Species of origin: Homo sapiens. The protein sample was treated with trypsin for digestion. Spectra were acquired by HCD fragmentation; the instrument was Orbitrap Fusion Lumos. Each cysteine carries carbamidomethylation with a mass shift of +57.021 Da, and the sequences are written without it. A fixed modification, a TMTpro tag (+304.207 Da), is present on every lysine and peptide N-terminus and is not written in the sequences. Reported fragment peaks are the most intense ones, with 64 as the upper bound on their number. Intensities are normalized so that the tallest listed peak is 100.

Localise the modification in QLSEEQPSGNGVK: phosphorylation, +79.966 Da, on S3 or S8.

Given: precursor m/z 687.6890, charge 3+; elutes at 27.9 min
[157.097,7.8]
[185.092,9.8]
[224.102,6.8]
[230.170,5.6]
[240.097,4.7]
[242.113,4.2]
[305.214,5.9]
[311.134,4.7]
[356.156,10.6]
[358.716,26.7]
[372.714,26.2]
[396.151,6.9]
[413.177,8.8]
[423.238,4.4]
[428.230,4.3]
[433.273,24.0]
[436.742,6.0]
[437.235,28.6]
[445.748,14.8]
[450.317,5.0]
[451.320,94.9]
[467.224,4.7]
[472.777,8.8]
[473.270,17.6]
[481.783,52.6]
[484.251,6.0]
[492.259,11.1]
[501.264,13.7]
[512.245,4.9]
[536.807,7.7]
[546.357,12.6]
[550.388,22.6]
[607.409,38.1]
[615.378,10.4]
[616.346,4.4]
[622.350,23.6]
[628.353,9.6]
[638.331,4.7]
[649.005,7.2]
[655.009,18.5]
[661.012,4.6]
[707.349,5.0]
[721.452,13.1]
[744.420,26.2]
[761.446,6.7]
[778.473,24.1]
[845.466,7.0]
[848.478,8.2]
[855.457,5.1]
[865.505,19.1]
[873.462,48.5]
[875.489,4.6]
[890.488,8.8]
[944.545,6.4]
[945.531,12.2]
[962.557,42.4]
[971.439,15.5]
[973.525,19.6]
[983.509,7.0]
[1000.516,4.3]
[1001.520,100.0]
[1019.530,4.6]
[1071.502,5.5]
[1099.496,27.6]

The signal assigned to y7++ at 481.783, y7 at 962.557 and b6 at 1099.496 is compatible with S3 and not with S8. The modification resides on S3; written in full, QLS(ph)EEQPSGNGVK.

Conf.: 0.99
Identified fragments: 1001.520 b6-H3PO4 | 451.320 y1 | 481.783 y7++ | 873.462 b5-H3PO4 | 962.557 y7 | 607.409 y3 | 1099.496 b6 | 744.420 b4-H3PO4 | 778.473 y5 | 433.273 b1 | 550.388 y2 | 865.505 y6 | 473.270 y7-NH3++ | 971.439 b5 | 721.452 y4 | 546.357 b2 | 945.531 y7-NH3 | 356.156 int PSGN | 615.378 b3-H3PO4 | 185.092 int PS | 413.177 int PSGNG | 472.777 y7-H2O++ | 848.478 y6-NH3 | 157.097 int GV | 536.807 y8-H2O++ | 224.102 int PSG-H2O | 761.446 y5-NH3 | 944.545 y7-H2O | 305.214 whole tag | 1071.502 a6 | 512.245 int PSGNGV | 242.113 int PSG